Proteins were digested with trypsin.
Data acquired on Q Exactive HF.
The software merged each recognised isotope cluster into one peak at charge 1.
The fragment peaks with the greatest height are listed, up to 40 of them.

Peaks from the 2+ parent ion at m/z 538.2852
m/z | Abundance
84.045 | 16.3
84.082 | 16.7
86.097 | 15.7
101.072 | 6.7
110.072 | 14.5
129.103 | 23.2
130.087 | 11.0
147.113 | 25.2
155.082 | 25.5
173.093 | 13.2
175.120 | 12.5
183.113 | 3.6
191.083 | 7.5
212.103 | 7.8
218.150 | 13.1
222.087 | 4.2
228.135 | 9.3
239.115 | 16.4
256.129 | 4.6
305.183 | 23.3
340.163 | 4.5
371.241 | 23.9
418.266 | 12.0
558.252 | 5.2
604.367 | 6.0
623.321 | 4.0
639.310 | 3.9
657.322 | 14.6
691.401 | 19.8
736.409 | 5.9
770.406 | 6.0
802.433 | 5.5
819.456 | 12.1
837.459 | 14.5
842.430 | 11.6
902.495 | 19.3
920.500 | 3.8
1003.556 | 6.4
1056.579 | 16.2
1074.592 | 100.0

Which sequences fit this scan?
THTLHDPVR
Assignment confidence: high, 99%
Alternative assignments: none

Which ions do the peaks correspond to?
371.24 (y3); 239.12 (b2); 86.10 (imm(L/I)); 837.46 (y7); 110.07 (imm(H)); 175.12 (y1); 819.46 (y7-H2O); 736.41 (y6); 340.16 (b3); 623.32 (y5)

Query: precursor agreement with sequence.
By calculation the m/z is 538.2858, which means an error of -1.1 ppm.

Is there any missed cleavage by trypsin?
No missed sites.

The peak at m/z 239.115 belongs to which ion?
m/z 239.115 is b2: the first 2 residues (TH), charge 1+.